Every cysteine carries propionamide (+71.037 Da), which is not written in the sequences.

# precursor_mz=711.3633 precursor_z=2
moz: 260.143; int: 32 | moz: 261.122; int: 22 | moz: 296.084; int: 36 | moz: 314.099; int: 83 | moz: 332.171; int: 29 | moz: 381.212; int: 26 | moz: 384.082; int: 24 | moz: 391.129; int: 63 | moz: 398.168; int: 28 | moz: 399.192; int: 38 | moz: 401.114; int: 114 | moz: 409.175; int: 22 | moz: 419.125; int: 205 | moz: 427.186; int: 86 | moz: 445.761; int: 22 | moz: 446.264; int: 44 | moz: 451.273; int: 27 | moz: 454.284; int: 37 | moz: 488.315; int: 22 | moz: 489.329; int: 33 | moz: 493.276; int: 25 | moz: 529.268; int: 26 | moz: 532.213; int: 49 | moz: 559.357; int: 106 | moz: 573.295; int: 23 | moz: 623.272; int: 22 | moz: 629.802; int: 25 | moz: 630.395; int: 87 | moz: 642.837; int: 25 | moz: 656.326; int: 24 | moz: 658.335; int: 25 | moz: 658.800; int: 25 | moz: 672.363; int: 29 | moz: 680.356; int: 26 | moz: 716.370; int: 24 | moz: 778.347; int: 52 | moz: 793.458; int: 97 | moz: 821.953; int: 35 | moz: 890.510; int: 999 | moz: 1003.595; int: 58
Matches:
1. EDCLPYAATVLR	99%
Mods: only the fixed ones; Share of listed intensity explained: 67%; Bonds covered: 6 of 11; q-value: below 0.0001; Taxon: Homo sapiens; Neutral mass: 1420.712 Da
Matched peaks:
moz: 260.143; int: 32; assignment: ? | moz: 261.122; int: 22; assignment: int PY | moz: 296.084; int: 36; assignment: ? | moz: 314.099; int: 83; assignment: ? | moz: 332.171; int: 29; assignment: ? | moz: 381.212; int: 26; assignment: ? | moz: 384.082; int: 24; assignment: ? | moz: 391.129; int: 63; assignment: a3 | moz: 398.168; int: 28; assignment: ? | moz: 399.192; int: 38; assignment: ? | moz: 401.114; int: 114; assignment: b3-H2O | moz: 409.175; int: 22; assignment: ? | moz: 419.125; int: 205; assignment: b3 | moz: 427.186; int: 86; assignment: ? | moz: 445.761; int: 22; assignment: y8 2+ | moz: 446.264; int: 44; assignment: ? | moz: 451.273; int: 27; assignment: ? | moz: 454.284; int: 37; assignment: ? | moz: 488.315; int: 22; assignment: y4 | moz: 489.329; int: 33; assignment: ? | moz: 493.276; int: 25; assignment: ? | moz: 529.268; int: 26; assignment: ? | moz: 532.213; int: 49; assignment: b4 | moz: 559.357; int: 106; assignment: y5 | moz: 573.295; int: 23; assignment: ? | moz: 623.272; int: 22; assignment: ? | moz: 629.802; int: 25; assignment: ? | moz: 630.395; int: 87; assignment: y6 | moz: 642.837; int: 25; assignment: ? | moz: 656.326; int: 24; assignment: ? | moz: 658.335; int: 25; assignment: ? | moz: 658.800; int: 25; assignment: ? | moz: 672.363; int: 29; assignment: ? | moz: 680.356; int: 26; assignment: ? | moz: 716.370; int: 24; assignment: ? | moz: 778.347; int: 52; assignment: ? | moz: 793.458; int: 97; assignment: y7 | moz: 821.953; int: 35; assignment: ? | moz: 890.510; int: 999; assignment: y8 | moz: 1003.595; int: 58; assignment: y9

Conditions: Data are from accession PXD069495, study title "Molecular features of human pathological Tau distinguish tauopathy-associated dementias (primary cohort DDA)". Taxonomy: Homo sapiens. Experimental condition: material: cerebral cortex; clinical group: Alzheimer disease; extract: sarkosyl-insoluble fraction. The proteins were cleaved with trypsin. MS/MS acquired on timsTOF Pro.